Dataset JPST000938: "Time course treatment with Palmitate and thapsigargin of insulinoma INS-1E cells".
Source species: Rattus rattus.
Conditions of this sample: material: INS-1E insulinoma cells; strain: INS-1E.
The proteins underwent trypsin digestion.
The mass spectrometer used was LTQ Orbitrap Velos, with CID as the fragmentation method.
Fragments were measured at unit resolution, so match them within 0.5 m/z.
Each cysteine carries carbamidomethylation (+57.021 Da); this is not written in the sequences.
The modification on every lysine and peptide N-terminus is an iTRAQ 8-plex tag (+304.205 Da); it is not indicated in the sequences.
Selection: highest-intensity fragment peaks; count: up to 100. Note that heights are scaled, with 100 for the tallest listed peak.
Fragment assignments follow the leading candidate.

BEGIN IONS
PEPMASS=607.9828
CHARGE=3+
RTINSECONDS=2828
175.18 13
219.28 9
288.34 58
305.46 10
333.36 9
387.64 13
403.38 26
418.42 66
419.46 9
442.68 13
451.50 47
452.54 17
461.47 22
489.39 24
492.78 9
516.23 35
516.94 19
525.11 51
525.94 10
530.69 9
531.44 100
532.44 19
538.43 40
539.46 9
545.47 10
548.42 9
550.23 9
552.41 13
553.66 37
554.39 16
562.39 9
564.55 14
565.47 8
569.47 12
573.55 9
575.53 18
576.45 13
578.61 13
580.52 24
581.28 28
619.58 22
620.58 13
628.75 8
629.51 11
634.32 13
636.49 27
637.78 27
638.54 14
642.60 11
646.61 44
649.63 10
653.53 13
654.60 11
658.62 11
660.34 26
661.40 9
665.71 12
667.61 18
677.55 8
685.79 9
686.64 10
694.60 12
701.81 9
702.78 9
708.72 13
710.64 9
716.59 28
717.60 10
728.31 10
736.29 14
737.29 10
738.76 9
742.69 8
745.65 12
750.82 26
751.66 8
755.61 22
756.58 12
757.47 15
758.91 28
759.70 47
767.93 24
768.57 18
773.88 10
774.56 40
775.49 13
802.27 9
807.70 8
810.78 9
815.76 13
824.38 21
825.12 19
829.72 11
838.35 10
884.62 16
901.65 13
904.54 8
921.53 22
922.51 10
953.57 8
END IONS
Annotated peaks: [(175.18, "y1"), (288.34, "y2"), (403.38, "y3"), (418.42, "b1"), (419.46, "b1 13C"), (451.50, "b6++"), (461.47, "y7++"), (525.11, "b7++"), (531.44, "y4"), (532.44, "y4 13C"), (553.66, "y9++"), (646.61, "b9++ or y11++"), (710.64, "b10++"), (716.59, "b4"), (717.60, "b4 13C"), (755.61, "b5-H2O"), (774.56, "y6"), (775.49, "y6 13C"), (901.65, "b6"), (921.53, "y7"), (922.51, "y7 13C")]
Peptide: ILANGQM(ox)NEQDIR 0.99
Mods: oxidation on M7 | Calculated monoisotopic mass: 1820.9358 Da | Error: -5.0 ppm | Cleavages seen: 8 of 12 | Protein match: Dual specificity mitogen-activated protein kinase kinase 5 (Map2k5, Q62862) | Residues whose order the peaks leave open: L2-N4, G5-Q6, N8-E9